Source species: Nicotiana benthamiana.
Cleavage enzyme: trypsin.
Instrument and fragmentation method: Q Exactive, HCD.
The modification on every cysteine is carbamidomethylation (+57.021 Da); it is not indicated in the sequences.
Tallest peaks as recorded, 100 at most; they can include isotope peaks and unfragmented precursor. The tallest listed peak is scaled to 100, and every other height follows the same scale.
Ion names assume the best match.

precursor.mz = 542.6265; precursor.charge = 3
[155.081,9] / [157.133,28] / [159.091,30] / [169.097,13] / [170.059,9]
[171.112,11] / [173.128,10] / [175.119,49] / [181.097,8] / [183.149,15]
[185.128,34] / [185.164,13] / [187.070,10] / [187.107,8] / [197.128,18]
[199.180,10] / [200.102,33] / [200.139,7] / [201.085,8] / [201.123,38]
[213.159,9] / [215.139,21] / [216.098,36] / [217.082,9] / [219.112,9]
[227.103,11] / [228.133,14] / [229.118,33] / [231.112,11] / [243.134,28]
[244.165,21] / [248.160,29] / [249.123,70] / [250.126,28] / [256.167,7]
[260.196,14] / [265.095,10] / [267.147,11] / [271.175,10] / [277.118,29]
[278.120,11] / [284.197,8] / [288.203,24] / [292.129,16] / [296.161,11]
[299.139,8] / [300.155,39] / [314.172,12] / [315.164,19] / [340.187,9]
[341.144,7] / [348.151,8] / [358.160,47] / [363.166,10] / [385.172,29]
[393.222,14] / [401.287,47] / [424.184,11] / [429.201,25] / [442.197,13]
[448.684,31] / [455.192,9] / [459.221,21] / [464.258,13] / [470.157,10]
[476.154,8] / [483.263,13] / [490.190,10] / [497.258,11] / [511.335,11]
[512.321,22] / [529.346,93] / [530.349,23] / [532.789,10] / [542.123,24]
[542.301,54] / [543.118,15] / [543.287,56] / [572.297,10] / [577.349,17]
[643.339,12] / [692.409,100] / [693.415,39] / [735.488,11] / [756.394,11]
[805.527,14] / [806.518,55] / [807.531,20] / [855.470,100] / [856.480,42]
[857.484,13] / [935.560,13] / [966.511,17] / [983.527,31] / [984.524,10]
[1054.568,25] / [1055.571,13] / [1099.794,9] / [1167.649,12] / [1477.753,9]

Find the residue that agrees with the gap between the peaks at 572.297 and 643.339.
The gap is 71.042, which matches alanine (A), residue mass 71.037.

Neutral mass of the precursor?
M = (m/z − 1.00728) × 3 = 1624.858 Da.

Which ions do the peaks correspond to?
* 175.12 = y1 +R
* 288.20 = y2 +I
* 401.29 = y3 +L
* 529.35 = y4 +Q
* 692.41 = y5 +Y
* 855.47 = y6 +Y
* 983.53 = y7 +Q
* 1054.57 = y8 +A
* 1167.65 = y9 +I
* 459.22 = b5
* 572.30 = b6 +I
* 643.34 = b7 +A
* 271.18 = y2-NH3
* 511.34 = y4-H2O
* 512.32 = y4-NH3
* 966.51 = y7-NH3
* 442.20 = b5-NH3
* 284.20 = VIA internal
* 315.16 = SQV internal
* 363.17 = AQY internal
* 455.19 = QYY internal
* 530.35 = y4 M+1
* 693.42 = y5 M+1
* 856.48 = y6 M+1
* 857.48 = y6 M+2
* 984.52 = y7 M+1
* 1055.57 = y8 M+1

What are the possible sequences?
GSSQVIAQYYQLIR [very strong]

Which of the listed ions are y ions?
y1, y2, y3, y4, y5, y6, y7, y8 and y9.